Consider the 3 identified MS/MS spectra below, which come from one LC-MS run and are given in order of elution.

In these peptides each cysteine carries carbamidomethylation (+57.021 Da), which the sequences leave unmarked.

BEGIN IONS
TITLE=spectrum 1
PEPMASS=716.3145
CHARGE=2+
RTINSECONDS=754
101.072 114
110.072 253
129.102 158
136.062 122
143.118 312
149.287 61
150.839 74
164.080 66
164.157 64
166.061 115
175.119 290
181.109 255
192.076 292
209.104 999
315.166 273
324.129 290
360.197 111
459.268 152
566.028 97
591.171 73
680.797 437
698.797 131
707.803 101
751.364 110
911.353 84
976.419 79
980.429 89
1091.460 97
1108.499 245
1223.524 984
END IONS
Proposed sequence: AHDQNDYEVGQR
Assignment confidence: 99%
Mods: none; Calculated mass: 1430.6175 Da; Neutral mass: 1430.614 Da
Peak labels: b2 = 209.104; y10 = 1223.524; y11^2+ = 680.797; y1 = 175.119; b3 = 324.129; a2 = 181.109; imm H = 110.072; y9 = 1108.499; y4 = 459.268; imm Q = 101.072; y3 = 360.197; y6 = 751.364; precursor-17^2+ = 707.803; y9-17 = 1091.460; y8 = 980.429

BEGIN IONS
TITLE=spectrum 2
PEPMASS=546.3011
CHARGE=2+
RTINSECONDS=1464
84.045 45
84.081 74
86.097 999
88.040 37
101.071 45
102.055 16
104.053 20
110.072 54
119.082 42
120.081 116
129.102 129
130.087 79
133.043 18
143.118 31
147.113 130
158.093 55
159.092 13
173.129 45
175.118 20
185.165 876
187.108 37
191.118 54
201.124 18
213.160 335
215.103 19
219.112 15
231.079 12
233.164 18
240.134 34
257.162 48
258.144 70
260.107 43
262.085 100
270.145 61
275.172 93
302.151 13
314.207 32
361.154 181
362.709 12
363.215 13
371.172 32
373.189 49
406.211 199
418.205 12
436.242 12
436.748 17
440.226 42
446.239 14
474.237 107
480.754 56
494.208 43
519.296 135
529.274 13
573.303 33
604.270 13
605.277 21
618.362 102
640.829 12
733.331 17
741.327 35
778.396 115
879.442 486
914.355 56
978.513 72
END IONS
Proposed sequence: IVTCVIMQK
Assignment confidence: 99%
Mods: only the fixed ones; Calculated mass: 1090.5879 Da; Neutral mass: 1090.588 Da
Peak labels: imm L/I = 86.097; a2 = 185.165; y7 = 879.442; b2 = 213.160; y3 = 406.211; internal-VTC = 361.154; y4 = 519.296; y1 = 147.113; y1-18 = 129.102; y6 = 778.396; b4 = 474.237; y5 = 618.362; internal-TC = 262.085; y2 = 275.172; y1-17 = 130.087; imm K-17 = 84.081; y8 = 978.513; y2-17 = 258.144; y8-18^2+ = 480.754; internal-CVI = 373.189; y2-18 = 257.162; imm Q-17 = 84.045; imm Q = 101.071; internal-VT-28 = 173.129; internal-CV = 260.107; y7^2+ = 440.226; b5 = 573.303; b3 = 314.207; imm M = 104.053; internal-VT = 201.124; imm C(cam) = 133.043

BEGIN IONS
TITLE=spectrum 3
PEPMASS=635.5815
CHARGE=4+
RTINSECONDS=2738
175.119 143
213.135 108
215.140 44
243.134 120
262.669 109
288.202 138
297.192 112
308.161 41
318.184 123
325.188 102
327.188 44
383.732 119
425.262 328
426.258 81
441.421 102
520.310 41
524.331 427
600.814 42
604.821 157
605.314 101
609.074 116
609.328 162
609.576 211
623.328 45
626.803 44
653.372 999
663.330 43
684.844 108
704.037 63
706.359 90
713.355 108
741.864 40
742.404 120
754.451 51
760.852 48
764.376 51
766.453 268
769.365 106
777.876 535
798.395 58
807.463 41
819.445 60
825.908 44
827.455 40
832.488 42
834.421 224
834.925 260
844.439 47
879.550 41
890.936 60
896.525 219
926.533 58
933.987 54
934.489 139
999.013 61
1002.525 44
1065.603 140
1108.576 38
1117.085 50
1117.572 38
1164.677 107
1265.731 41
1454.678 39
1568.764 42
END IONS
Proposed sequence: (ac)-M(ox)QLLETEFSHTVGELIEVHLR
Assignment confidence: 90%
Mods: acetylation on the N-terminus and oxidation on M1; Calculated mass: 2538.2788 Da; Neutral mass: 2538.297 Da
Peak labels: y5 = 653.372; y4 = 524.331; y3 = 425.262; y6 = 766.453; b5-64 = 609.328; y1 = 175.119; y9 = 1065.603; y2 = 288.202; y5-18^2+ = 318.184; internal-LE = 243.134; y6^2+ = 383.732; y4^2+ = 262.669; y3^2+ = 213.135; y10 = 1164.677; y16^2+ = 933.987; internal-LE-28 = 215.140; y5^2+ = 327.188; y7 = 879.550; y11 = 1265.731

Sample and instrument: Organism(s): Homo sapiens. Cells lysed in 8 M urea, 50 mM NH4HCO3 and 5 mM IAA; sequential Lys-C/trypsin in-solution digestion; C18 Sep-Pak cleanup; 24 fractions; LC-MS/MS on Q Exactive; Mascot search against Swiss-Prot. How were the ions fragmented? By HCD.